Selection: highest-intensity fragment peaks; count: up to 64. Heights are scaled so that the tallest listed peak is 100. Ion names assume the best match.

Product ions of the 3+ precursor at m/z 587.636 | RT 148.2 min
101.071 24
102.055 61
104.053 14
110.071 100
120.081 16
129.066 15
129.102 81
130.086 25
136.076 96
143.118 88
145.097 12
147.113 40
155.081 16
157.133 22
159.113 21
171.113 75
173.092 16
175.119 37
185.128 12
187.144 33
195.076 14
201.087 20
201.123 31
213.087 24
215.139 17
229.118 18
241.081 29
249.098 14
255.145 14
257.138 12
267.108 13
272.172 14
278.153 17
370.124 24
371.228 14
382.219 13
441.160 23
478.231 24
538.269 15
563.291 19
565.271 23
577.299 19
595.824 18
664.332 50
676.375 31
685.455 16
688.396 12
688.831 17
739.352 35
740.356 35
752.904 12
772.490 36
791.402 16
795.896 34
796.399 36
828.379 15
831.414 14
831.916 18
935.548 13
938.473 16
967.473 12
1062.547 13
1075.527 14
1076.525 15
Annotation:
m/z 110.07: H immonium
m/z 136.08: Y immonium
m/z 143.12: a2
m/z 171.11: b2
m/z 102.06: E immonium
m/z 175.12: y1
m/z 796.40: y13^2+ isotope
m/z 739.35: y12^2+
m/z 795.90: y13^2+
m/z 676.38: y5
m/z 101.07: Q immonium
m/z 563.29: y4
m/z 831.92: y14^2+ isotope
m/z 688.83: y11^2+
m/z 938.47: y7
m/z 120.08: F immonium
m/z 791.40: y6
m/z 1076.53: y8 isotope
m/z 538.27: y8^2+
m/z 255.15: y2-NH3
m/z 831.41: y14^2+
m/z 272.17: y2
m/z 1075.53: y8
m/z 382.22: y3-H2O
Potential peptides:
1) VALTATEHFDIYQPR: 99%
Mods: none | Chemical formula: C80H121N21O24 | Monoisotopic mass: 1759.8893 Da | Observed mass: 1759.886 Da

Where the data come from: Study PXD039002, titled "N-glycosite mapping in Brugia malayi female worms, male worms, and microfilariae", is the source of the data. The sample was taken from Brugia malayi. The sample: material: whole worms; time: adult male; treatment: PNGase F deglycosylation in 18O water; extract: total tryptic peptides (no enrichment). The digest was prepared with trypsin. Which instrument? Q Exactive.